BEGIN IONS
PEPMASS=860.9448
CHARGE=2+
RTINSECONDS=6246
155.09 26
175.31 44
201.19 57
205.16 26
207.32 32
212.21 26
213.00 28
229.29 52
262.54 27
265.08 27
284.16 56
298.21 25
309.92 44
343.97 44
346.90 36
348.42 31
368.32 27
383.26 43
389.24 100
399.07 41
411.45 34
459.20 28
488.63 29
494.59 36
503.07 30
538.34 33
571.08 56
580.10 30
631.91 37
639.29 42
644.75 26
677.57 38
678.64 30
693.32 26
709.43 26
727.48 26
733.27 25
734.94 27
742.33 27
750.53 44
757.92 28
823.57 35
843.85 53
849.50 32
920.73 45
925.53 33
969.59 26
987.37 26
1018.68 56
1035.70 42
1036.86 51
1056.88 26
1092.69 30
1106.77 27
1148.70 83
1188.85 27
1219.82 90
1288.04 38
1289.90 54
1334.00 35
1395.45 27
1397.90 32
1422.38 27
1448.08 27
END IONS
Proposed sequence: DIC[+57.0215]IALDPAVTELYK (99%)
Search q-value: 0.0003; From protein: Enolase (eno, Q9RR60)
Annotation: [(201.19, "a2"), (229.29, "b2"), (389.24, "b3"), (823.57, "y7"), (920.73, "y8"), (969.59, "b9"), (1035.70, "y9"), (1148.70, "y10"), (1219.82, "y11")]

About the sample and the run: Protein digestion was performed with trypsin. Ion dissociation was performed by HCD. The fragment scans are low resolution (about ±0.5 m/z).